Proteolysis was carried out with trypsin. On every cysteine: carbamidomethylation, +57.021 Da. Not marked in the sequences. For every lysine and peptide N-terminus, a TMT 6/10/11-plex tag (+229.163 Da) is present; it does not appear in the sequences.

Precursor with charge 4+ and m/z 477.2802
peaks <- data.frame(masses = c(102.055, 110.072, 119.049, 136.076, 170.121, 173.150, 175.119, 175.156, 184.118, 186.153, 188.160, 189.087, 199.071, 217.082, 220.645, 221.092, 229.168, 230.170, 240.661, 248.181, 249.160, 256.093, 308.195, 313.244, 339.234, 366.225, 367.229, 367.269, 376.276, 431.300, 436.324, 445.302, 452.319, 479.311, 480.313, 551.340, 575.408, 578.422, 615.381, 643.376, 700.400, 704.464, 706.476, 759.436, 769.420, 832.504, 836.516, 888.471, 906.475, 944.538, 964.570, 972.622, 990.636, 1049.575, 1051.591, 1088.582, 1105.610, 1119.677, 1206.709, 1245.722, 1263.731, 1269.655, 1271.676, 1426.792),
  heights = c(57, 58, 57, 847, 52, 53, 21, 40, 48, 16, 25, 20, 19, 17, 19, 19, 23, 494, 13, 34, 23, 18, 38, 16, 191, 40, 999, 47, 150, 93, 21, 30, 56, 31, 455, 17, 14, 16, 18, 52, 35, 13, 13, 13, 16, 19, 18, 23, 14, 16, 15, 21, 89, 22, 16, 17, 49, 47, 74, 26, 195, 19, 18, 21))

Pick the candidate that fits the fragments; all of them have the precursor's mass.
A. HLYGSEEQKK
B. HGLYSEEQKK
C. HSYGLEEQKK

HLYGSEEQKK, choice A. b and y ions matched in the spectrum: 14 for A, 9 for B and 7 for C.

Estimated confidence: 99%
Ion assignments:
m/z 102.06: immonium E
m/z 110.07: immonium H
m/z 136.08: immonium Y
m/z 184.12: b1++
m/z 189.09: int(SE-CO)
m/z 199.07: int(SE-H2O)
m/z 217.08: int(SE)
m/z 221.09: int(YG)
m/z 230.17: cleaved tag
m/z 240.66: b2++
m/z 339.23: a1
m/z 367.23: b1
m/z 367.27: y2++
m/z 376.28: y1
m/z 431.30: y3++
m/z 452.32: a2
m/z 480.31: b2
m/z 551.34: y5-H2O++
m/z 615.38: a3
m/z 643.38: b3
m/z 700.40: b4
m/z 769.42: b5-H2O
m/z 972.62: y4-H2O
m/z 990.64: y4
m/z 1119.68: y5
m/z 1206.71: y6
m/z 1245.72: y7-H2O
m/z 1263.73: y7
m/z 1426.79: y8